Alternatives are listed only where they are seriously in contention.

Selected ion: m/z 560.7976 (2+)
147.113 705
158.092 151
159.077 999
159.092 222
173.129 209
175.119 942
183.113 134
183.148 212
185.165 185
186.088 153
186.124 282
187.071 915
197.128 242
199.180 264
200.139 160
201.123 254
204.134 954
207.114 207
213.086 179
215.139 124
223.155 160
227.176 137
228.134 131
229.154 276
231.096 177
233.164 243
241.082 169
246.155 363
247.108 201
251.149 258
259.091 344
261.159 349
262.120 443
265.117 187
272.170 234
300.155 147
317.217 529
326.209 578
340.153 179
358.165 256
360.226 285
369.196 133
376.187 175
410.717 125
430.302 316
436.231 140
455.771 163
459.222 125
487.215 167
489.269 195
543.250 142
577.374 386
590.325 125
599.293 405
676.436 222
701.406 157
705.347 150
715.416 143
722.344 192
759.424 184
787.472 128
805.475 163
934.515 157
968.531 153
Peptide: GEEEVFLIGK
Certainty: very high, 99%
Other candidates: none in contention
Modified residues: none
Theoretical neutral mass: 1119.5812 Da
Precursor error: -0.5 ppm
Matched intensity: 37%
Backbone bonds with an ion: 8 of 9
Neutral mass: 1119.581 Da
Peak identities: y1 (147.113), y2 (204.134), y3 (317.217), y4 (430.302), y5 (577.374), y6 (676.436), y7 (805.475), y8 (934.515), b2 (187.071), y2-H2O (186.124), y7-H2O (787.472), a2 (159.077), int(VFL) (360.226), int(EVF) (376.187), int(EVFL) (489.269)

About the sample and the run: The sample is from Homo sapiens. Experimental condition: material: cells; extract: streptavidin pull-down of biotinylated proteins. Cleaved with trypsin. MS used: Q Exactive HF. Fragment peaks have been charge-reduced to 1+ wherever their charge could be determined.